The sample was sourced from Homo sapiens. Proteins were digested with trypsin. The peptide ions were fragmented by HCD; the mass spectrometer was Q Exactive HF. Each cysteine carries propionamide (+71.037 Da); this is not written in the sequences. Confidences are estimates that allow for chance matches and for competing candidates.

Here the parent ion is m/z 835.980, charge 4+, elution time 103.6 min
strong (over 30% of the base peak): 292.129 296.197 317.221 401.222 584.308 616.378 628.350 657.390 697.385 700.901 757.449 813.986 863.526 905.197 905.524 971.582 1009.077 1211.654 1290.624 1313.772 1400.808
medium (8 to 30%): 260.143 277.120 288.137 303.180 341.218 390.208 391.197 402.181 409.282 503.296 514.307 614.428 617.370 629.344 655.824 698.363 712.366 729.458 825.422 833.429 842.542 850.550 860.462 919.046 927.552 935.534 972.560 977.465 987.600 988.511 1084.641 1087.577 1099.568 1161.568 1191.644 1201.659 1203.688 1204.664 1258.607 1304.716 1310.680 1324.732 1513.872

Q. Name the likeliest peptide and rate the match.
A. LLCINPPLFEIYQVLLSPTQHHVALIGIK
Assignment confidence: 99%

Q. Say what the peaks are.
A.
mz,ion
657.39,y12 2+
700.90,y13 2+
905.52,y24 3+ isotope
813.99,y15 2+
757.45,y14 2+
584.31,internal-PPLFE
1313.77,y12
863.53,y16 2+
1211.65,b10
628.35,b5
401.22,b3
1400.81,y13
905.20,y24 3+
292.13,internal-YQ
317.22,y3
1009.08,y18 2+
1324.73,b11
987.60,y9
935.53,b8
402.18,internal-CIN
919.05,y17-NH3 2+
850.55,y8
927.55,y17 2+
277.12,internal-FE
1513.87,y14
391.20,internal-YQV
288.14,internal-LC
260.14,internal-LC-CO
341.22,internal-QVL
614.43,y6
1203.69,y21 2+
514.31,b4

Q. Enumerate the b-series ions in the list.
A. b3, b4, b5, b8, b10 and b11.

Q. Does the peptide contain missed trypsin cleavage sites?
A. Count: 0.